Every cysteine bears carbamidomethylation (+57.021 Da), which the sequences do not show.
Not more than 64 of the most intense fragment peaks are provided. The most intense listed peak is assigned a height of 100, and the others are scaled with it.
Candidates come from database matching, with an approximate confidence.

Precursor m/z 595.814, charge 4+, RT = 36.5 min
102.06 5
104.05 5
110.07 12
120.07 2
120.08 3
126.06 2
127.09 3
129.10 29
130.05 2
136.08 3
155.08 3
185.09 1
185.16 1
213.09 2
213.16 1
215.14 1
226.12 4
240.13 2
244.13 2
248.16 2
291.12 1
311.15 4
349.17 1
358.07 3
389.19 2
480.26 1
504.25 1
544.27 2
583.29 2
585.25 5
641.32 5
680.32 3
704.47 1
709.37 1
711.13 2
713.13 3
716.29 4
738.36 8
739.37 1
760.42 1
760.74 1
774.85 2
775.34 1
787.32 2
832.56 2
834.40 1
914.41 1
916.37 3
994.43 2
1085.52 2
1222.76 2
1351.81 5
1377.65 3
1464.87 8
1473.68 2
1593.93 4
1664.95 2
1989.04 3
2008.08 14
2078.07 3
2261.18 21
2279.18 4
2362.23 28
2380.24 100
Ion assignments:
ion	m/z
y1 +T	120.07
y2 +K	248.16
y6	704.47
y7 +K	832.56
y10 +KFD	1222.76
y11 +E	1351.81
y12 +I	1464.87
y13 +E	1593.93
y14 +A	1664.95
y17 +PDM	2008.08
b1 +[Acetyl]-S	130.05
b5	585.25
b6 +M	716.29
b7 +A	787.32
b8 +E	916.37
b13^2+	774.85
b19	2261.18
a1	102.06
parent	2380.24
M immonium	104.05
F immonium	120.08
Candidate: [Acetyl]-SDKPDMAEIEKFDKSKLKKT, 99%
PTMs: acetylation on the N-terminus
Protein's organism: Homo sapiens

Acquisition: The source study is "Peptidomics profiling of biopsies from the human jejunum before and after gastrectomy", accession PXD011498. The sample derives from Homo sapiens. The study asks whether the peptide hormone content of the human jejunum changes after total gastrectomy, which could explain the raised plasma GLP-1 and PYY seen after surgery. Jejunal biopsies taken at surgery were compared with endoscopic biopsies from the same site after surgery, using intact-peptide LC-MS/MS. Sample conditions: material: jejunum biopsy tissue; extract: peptides, guanidine HCl homogenate, acetonitrile precipitation, HLB solid phase extraction, reduced and alkylated. The experiment did not involve protease digestion of the sample. Mass spectrometer: Q Exactive.